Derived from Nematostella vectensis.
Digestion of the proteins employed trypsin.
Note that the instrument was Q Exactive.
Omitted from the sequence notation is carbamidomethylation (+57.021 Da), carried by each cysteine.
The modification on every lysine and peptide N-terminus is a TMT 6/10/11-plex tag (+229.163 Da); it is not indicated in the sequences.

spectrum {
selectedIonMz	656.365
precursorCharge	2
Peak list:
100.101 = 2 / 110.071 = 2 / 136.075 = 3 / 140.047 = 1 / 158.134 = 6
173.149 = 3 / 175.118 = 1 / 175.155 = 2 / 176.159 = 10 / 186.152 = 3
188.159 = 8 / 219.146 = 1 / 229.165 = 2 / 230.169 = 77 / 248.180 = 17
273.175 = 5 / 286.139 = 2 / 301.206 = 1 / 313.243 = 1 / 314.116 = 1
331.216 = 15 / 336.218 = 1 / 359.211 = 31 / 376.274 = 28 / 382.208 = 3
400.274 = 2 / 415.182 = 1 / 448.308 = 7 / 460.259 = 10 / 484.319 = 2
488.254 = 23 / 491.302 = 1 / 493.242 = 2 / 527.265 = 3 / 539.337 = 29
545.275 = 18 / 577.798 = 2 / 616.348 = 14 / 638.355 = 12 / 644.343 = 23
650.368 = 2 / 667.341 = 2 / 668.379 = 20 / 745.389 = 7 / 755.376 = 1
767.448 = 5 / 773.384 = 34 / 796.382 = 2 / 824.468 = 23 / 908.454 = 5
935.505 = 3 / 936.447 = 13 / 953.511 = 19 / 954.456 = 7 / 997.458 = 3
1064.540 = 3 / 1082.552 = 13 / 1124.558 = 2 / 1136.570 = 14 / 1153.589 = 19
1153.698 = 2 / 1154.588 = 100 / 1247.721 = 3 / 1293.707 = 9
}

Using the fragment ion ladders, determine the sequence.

The 2+ precursor at m/z 656.365 corresponds to a neutral mass of 1310.715 Da.

With water plus a proton (19.018) as the starting point, the y ladder from the C-terminus reads:
y1 376.274: +357.256 = K(+229.16)
y2 539.337: +163.063 = Y
y3 668.379: +129.042 = E
y4 767.448: +99.069 = V
y5 824.468: +57.020 = G
y6 953.511: +129.043 = E
Beyond the last y ion, up to the whole peptide (MH+): 358.21 = E with the terminal +229.16

b ions: N-terminus first, starting mass one proton (1.007):
b1 359.211: +358.204 = E with the terminal +229.16
b2 488.254: +129.043 = E
b3 545.275: +57.021 = G
b4 644.343: +99.068 = V
b5 773.384: +129.041 = E
b6 936.447: +163.063 = Y
Between the last b ion and the whole peptide (MH+ - H2O): 357.27 = K(+229.16)

Assigned peptide EEGVEYK, theoretical mass 1310.712 Da.

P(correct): 0.99
Fragment ions:
376.274  y1
539.337  y2
668.379  y3
767.448  y4
824.468  y5
953.511  y6
359.211  b1
488.254  b2
545.275  b3
644.343  b4
773.384  b5
936.447  b6
650.368  y3-H2O
935.505  y6-H2O
527.265  b3-H2O
755.376  b5-H2O
331.216  a1
460.259  a2
616.348  a4
745.389  a5
908.454  a6
286.139  internal-EGV
415.182  internal-EGVE
136.075  imm(Y)
230.169  tag ion